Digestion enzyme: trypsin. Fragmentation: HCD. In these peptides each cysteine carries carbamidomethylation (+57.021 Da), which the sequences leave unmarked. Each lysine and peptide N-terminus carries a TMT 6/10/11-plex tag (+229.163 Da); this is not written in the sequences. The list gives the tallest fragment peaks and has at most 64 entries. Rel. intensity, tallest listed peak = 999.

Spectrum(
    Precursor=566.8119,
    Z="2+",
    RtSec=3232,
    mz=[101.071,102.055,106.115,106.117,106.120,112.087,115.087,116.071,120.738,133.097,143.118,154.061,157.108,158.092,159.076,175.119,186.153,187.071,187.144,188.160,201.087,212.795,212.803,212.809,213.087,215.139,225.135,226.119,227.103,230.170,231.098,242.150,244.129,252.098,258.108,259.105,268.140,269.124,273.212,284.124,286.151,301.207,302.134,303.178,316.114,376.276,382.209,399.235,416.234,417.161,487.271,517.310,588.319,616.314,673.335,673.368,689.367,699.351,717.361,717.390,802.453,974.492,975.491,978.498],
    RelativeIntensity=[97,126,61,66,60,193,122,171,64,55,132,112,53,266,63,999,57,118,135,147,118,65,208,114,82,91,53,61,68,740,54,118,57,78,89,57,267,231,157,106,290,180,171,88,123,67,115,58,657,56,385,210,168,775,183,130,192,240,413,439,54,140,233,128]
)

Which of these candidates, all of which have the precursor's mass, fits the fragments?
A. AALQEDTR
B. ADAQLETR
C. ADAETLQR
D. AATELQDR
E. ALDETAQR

Answer: C
Series b and y, matched ions: 2 for A, 5 for B, 9 for C, 2 for D and 3 for E.

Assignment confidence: near certain, 99%
Peak labels:
175.119,y1
303.178,y2
517.310,y4
717.390,y6
301.207,b1
416.234,b2
487.271,b3
616.314,b4
717.361,b5
157.108,y1-H2O
158.092,y1-NH3
286.151,y2-NH3
399.235,y3-NH3
699.351,b5-H2O
273.212,a1
588.319,a4
689.367,a5
159.076,int DA-CO
187.071,int DA
187.144,int TL-CO
201.087,int AE
213.087,int ET-H2O
215.139,int TL
231.098,int ET
242.150,int LQ
284.124,int AET-H2O
302.134,int AET
316.114,int DAE
417.161,int DAET
101.071,immonium Q
102.055,immonium E
112.087,immonium R-NH3
230.170,cleaved tag